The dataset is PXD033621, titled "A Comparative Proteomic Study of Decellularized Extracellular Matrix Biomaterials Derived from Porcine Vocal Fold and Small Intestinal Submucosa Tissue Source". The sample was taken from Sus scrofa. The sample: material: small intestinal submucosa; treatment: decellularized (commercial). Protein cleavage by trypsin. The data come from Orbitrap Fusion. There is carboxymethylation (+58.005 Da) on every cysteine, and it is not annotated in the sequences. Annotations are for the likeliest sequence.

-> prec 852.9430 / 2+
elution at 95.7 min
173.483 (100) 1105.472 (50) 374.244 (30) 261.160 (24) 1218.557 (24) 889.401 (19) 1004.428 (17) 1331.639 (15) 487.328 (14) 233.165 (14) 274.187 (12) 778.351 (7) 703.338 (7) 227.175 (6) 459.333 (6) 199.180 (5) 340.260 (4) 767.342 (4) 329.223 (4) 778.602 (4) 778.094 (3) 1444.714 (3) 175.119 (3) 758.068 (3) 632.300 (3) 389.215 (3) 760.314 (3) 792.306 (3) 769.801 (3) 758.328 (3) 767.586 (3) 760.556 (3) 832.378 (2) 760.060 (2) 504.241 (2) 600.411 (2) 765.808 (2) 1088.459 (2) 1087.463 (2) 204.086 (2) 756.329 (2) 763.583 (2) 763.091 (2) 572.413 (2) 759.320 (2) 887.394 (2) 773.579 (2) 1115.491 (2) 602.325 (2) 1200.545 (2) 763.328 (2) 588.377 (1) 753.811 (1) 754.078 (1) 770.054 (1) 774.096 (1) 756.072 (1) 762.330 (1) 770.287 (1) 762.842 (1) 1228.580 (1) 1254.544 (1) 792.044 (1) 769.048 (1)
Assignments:
m/z 175.119: y1 +R
m/z 274.187: y2 +V
m/z 389.215: y3 +D
m/z 504.241: y4 +D
m/z 632.300: y5 +Q
m/z 703.338: y6 +A
m/z 832.378: y7 +E
m/z 889.401: y8 +G
m/z 1004.428: y9 +D
m/z 1105.472: y10 +T
m/z 1218.557: y11 +I
m/z 1331.639: y12 +L
m/z 1444.714: y13 +I
m/z 261.160: b2 +FL
m/z 374.244: b3 +I
m/z 487.328: b4 +L
m/z 600.411: b5 +I
m/z 1087.463: y10-H2O
m/z 1200.545: y11-H2O
m/z 233.165: a2
m/z 459.333: a4
m/z 572.413: a5
m/z 199.180: LI-CO internal
m/z 227.175: LI internal
m/z 340.260: LIL internal
m/z 1088.459: y10-H2O iso1
Matches: {"FLILITDGEAQDDVR": "almost certain"}
Chemical formula: C75H121N19O26
Calculated monoisotopic mass: 1703.8730 Da
Error: -0.9 ppm
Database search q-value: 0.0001
Neutral mass: 1703.871 Da
Residues whose order the peaks leave open: F1-L2